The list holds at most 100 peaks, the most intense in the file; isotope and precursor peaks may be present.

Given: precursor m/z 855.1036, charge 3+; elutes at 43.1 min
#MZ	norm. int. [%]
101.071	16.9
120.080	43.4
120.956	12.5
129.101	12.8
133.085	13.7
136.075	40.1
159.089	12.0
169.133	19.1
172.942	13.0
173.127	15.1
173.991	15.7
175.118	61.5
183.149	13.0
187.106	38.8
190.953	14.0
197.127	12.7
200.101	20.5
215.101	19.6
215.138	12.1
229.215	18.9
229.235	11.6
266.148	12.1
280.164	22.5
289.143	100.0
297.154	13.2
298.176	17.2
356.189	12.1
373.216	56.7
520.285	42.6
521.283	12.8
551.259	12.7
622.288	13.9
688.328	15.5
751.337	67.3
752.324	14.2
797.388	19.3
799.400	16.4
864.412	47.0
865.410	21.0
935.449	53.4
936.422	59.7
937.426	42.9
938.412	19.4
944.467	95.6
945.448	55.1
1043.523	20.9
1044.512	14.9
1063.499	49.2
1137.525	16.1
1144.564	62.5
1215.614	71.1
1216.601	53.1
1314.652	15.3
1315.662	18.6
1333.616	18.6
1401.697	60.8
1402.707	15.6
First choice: GGHADIAEIAQVSVATVFNYFPTR - 99%
Mods: none; Precursor mass error: +0.9 ppm; Bonds covered: 16 of 23; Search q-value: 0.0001; Protein: Hemagglutinin/protease regulatory protein (hapR, A0A655XL55); Protein positions: 38-61
Ion assignments: 101.071 is imm(Q); 120.080 is imm(F); 136.075 is imm(Y); 175.118 is y1; 187.106 is internal-VS; 200.101 is internal-AQ; 356.189 is y3-17; 373.216 is y3; 520.285 is y4; 551.259 is b6; 622.288 is b7; 751.337 is b8; 797.388 is y6; 864.412 is b9; 865.410 is b9 13C; 935.449 is b10; 944.467 is y7; 1043.523 is y8; 1063.499 is b11; 1144.564 is y9; 1215.614 is y10; 1216.601 is y22-17^2+; 1314.652 is y11; 1315.662 is y11 13C; 1401.697 is y12; 1402.707 is y12 13C

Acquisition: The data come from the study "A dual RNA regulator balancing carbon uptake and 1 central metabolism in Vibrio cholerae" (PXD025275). Sample from Vibrio cholerae O1 biovar El Tor str. N16961. Co-immunoprecipitation proteomics to identify proteins binding the small protein VcdP in Vibrio cholerae. Wild-type cells carrying an empty vector control or a SPA-tagged VcdP over-expression plasmid were pulled down with anti-FLAG antibody, in three replicates each. Digestion was done with trypsin. Which instrument and fragmentation? Q Exactive Plus and HCD.